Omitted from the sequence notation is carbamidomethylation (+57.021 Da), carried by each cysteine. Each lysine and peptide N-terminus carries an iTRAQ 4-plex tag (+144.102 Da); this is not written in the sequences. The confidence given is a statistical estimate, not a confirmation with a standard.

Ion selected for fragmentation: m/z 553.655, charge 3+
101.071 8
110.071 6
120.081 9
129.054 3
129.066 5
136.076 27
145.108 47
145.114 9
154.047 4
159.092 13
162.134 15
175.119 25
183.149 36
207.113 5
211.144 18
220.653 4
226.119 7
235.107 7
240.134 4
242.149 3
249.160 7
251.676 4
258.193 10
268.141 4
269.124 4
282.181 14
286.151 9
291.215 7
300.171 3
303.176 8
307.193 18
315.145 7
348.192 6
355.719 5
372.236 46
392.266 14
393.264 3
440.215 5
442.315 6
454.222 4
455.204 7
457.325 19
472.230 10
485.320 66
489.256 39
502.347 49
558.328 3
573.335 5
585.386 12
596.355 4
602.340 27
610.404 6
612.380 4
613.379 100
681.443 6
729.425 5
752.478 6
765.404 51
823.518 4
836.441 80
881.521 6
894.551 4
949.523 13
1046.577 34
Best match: LNLQPLAYLWQR
Probability correct: 99%
Share of listed intensity explained: 77%
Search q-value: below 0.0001
Organism: Mus musculus
Peak annotations:
101.071 8 immonium Q
110.071 6 ?
120.081 9 ?
129.054 3 ?
129.066 5 ?
136.076 27 immonium Y
145.108 47 intact tag
145.114 9 ?
154.047 4 ?
159.092 13 immonium W
162.134 15 ?
175.119 25 y1
183.149 36 int PL-28
207.113 5 int AY-28
211.144 18 int PL
220.653 4 ?
226.119 7 int QP
235.107 7 int AY
240.134 4 ?
242.149 3 int LQ
249.160 7 ?
251.676 4 ?
258.193 10 b1
268.141 4 ?
269.124 4 ?
282.181 14 int PLA
286.151 9 y2-17
291.215 7 ?
300.171 3 int LW
303.176 8 y2
307.193 18 ?
315.145 7 int WQ
348.192 6 int LAY
355.719 5 ?
372.236 46 b2
392.266 14 ?
393.264 3 ?
440.215 5 ?
442.315 6 ?
454.222 4 ?
455.204 7 ?
457.325 19 a3
472.230 10 y3-17
485.320 66 b3
489.256 39 y3
502.347 49 ?
558.328 3 int PLAYL
573.335 5 ?
585.386 12 a4
596.355 4 b4-17
602.340 27 y4
610.404 6 ?
612.380 4 ?
613.379 100 b4
681.443 6 ?
729.425 5 ?
752.478 6 ?
765.404 51 y5
823.518 4 b6
836.441 80 y6
881.521 6 ?
894.551 4 b7
949.523 13 y7
1046.577 34 y8

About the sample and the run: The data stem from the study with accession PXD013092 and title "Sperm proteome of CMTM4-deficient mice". The sample originates from Mus musculus. Sample details: material: sperm; itraq mix: Cmtm4 knockout and wild type. Digest: trypsin. Analysis was carried out on Q Exactive.